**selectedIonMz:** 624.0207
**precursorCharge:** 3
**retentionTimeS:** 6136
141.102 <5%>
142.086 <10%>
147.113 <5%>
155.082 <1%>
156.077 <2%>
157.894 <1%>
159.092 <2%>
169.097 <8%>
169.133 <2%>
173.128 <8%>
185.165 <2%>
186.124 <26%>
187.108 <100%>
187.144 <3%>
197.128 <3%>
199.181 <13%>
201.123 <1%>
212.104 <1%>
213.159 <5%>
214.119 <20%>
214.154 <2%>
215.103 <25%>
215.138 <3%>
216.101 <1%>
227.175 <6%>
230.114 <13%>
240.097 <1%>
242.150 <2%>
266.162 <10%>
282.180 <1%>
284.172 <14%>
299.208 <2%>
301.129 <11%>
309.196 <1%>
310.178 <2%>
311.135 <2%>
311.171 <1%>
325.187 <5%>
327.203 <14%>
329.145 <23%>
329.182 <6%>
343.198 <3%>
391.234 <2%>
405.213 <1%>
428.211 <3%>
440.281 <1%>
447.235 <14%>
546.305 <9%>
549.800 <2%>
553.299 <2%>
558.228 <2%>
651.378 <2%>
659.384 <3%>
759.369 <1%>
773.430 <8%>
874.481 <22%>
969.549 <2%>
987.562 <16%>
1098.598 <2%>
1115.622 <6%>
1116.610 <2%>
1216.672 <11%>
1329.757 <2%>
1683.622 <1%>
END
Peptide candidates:
1. DVNVLLTQITNLVYHK, 0.99
Mods: none | Formula: C85H140N22O25 | Theoretical neutral mass: 1869.0360 Da | Explained intensity: 87% | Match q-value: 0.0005 | Organism: Equus caballus | Precursor neutral mass: 1869.040 Da
Assignments:
147.11	y_1 +K
284.17	y_2 +H
447.24	y_3 +Y
546.31	y_4 +V
659.38	y_5 +L
773.43	y_6 +N
874.48	y_7 +T
987.56	y_8 +I
1115.62	y_9 +Q
1216.67	y_10 +T
1329.76	y_11 +L
215.10	b_2 +DV
329.15	b_3 +N
428.21	b_4 +V
266.16	y_2-H2O
969.55	y_8-H2O
1098.60	y_9-NH3
549.80	y_9-NH3++
311.14	b_3-H2O
187.11	a_2
185.17	int(VL-CO)
186.12	int(VN-CO)
187.14	int(LT-CO)
197.13	int(LT-H2O)
199.18	int(LL-CO)
212.10	int(TQ-H2O)
213.16	int(VL)
214.12	int(VN)
214.15	int(QI-CO)
215.14	int(LT)
227.18	int(LL)
230.11	int(TQ)
242.15	int(QI)
301.13	int(YH)
311.17	int(ITN-H2O)
325.19	int(LTQ-H2O)
327.20	int(NVL)
329.18	int(ITN)
343.20	int(LTQ)

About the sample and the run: The biological source of the sample is Equus caballus. Protein cleavage by trypsin. The data were collected using HCD fragmentation.